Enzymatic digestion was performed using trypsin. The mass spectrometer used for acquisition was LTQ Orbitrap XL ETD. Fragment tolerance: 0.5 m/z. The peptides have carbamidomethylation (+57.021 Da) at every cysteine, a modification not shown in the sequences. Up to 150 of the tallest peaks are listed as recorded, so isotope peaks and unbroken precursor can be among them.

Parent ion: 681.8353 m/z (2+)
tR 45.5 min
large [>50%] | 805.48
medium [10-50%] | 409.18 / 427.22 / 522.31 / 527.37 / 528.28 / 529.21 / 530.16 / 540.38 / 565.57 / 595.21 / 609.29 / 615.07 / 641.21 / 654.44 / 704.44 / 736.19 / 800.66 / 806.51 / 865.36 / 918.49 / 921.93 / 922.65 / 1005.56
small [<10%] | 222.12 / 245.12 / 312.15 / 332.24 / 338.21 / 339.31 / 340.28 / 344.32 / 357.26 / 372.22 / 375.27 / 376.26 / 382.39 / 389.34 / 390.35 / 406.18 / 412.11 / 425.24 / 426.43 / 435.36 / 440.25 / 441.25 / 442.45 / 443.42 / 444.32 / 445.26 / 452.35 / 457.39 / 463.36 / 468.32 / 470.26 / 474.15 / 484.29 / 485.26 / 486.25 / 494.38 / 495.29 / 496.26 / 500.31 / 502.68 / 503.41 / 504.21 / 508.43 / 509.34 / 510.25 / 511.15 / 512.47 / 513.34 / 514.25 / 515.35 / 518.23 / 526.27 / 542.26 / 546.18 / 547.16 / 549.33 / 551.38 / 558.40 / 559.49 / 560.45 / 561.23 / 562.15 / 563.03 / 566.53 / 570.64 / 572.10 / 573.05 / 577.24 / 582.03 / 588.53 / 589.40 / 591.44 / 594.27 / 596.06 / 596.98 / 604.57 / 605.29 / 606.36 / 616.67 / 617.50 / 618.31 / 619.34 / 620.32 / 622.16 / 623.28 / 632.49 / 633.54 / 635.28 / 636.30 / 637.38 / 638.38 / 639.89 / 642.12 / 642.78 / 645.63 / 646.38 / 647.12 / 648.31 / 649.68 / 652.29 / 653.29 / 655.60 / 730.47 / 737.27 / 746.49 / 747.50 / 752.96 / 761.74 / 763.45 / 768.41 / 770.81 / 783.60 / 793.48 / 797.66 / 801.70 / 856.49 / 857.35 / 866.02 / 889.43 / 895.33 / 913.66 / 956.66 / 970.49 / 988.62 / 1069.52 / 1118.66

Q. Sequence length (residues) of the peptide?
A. 12 residues long.

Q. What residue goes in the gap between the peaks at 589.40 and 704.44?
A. They sit 115.04 apart, and that matches aspartate (D) (residue mass 115.03).

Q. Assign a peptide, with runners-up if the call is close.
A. {"EDLSITDDVVEK": 0.99}

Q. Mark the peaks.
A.
375.27,y3
589.40,y5
704.44,y6
805.48,y7
918.49,y8
1005.56,y9
1118.66,y10
245.12,b2
558.40,b5
889.43,b8
340.28,b3-H2O
427.22,b4-H2O
540.38,b5-H2O
970.49,b9-H2O
1069.52,b10-H2O
806.51,y7 M+1

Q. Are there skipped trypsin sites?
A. There are none.

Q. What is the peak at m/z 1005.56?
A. The ion at m/z 1005.56 is y9, corresponding to the last 9 residues (SITDDVVEK), charge 1+.